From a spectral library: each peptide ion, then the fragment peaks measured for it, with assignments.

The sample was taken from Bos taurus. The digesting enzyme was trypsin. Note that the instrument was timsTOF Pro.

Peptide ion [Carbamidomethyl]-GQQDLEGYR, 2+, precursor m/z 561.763
243.109/51 (b2)
310.137/28
338.132/55
338.144/73
350.676/28
371.166/37 (b3)
394.739/36
395.203/94 (y3)
409.175/107
423.190/33
427.234/37
432.726/39
440.712/88 (y7++)
440.736/29
444.199/29
448.190/26
453.211/27
453.719/35
474.211/26
486.196/46 (b4)
487.191/41
495.744/72
502.279/50
502.764/33
504.737/126 (y8++)
507.718/34
511.768/38
522.231/49
524.246/163 (y4)
530.734/57
531.278/48
537.237/32
537.292/28
540.279/424
542.342/81
544.245/222
544.301/79
544.739/40
552.254/53
553.210/30
553.248/330 (parent-NH3++)
554.262/58
556.582/45
558.294/53
587.360/247
600.305/28
613.519/54
619.305/29
637.239/33
637.331/187 (y5)
643.833/37
716.406/91
728.315/31 (b6)
752.355/377 (y6)
787.450/57
790.403/28
820.421/28
822.399/32
837.368/37
863.388/48 (y7-NH3)
865.427/47
880.417/999 (y7)
908.401/37
991.443/36 (y8-NH3)
Assignment confidence: 0.85

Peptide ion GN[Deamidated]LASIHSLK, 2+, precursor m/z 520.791
260.203/22
261.189/14
262.163/15
286.140/117 (b3)
320.171/15 (internal SIH-H2O)
330.189/18
338.184/51 (internal SIH)
339.180/16
340.191/18
342.704/20 (y6++)
343.196/15
343.213/16
347.228/85 (y3)
348.167/13
351.686/17
355.160/28
356.189/14
357.178/29 (b4)
378.223/50 (y7++)
378.726/66
381.226/21
395.217/15
399.189/25
406.882/15
416.211/17
417.757/14
425.215/55 (internal SIHS)
425.768/46 (y8-H2O++)
426.260/14 (y8-NH3++)
434.236/21
434.767/213 (y8++)
448.265/30
466.278/53 (y4-H2O)
478.248/14
481.276/31
484.289/177 (y4)
490.284/14
492.279/30 (y9++)
496.251/39
497.263/14
511.791/25 (parent-H2O++)
512.281/21 (parent-NH3++)
532.826/14
538.294/40
539.282/15 (b6-H2O)
563.270/16
581.335/19
591.323/33
597.370/95 (y5)
609.335/82
623.389/14
650.360/19
666.393/27 (y6-H2O)
684.403/796 (y6)
694.347/16 (b7)
722.401/17
737.429/66 (y7-H2O)
755.440/999 (y7)
755.473/14
765.388/15
778.469/16
781.384/45 (b8)
867.492/15
868.527/144 (y8)
Assignment confidence: 0.99

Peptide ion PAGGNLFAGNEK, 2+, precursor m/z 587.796
271.190/103
276.157/191 (y2)
283.109/103
300.131/90 (internal AGGN)
368.203/92
380.157/255 (b5-NH3)
390.201/189 (y3)
396.188/92
397.188/125 (b5)
398.186/125
405.210/103
407.873/103
420.192/92
444.242/165
446.236/115
447.223/203 (y4)
476.769/147
482.274/219 (a6)
486.228/105
487.232/105
489.249/115
493.238/119 (b6-NH3)
496.263/98
510.267/458 (b6)
518.260/721 (y5)
520.233/109
524.772/90
529.724/90
531.292/197
539.275/129 (y11++)
543.237/105
543.269/279
545.043/109
546.269/111
547.258/107
552.631/90
553.266/143
553.284/131
557.850/115
560.764/98
573.526/135
577.255/151
578.306/100
578.792/175 (parent-H2O++)
579.291/279 (parent-NH3++)
579.779/96
580.266/103
598.306/131
611.337/125
657.344/94 (b7)
665.325/454 (y6)
690.871/103
708.696/100
736.357/123
777.323/219
778.410/115 (y7)
876.464/107
892.434/113
949.468/131 (y9)
958.432/94
976.469/102
1006.495/999 (y10)
1007.514/107
1077.535/665 (y11)
Assignment confidence: 0.99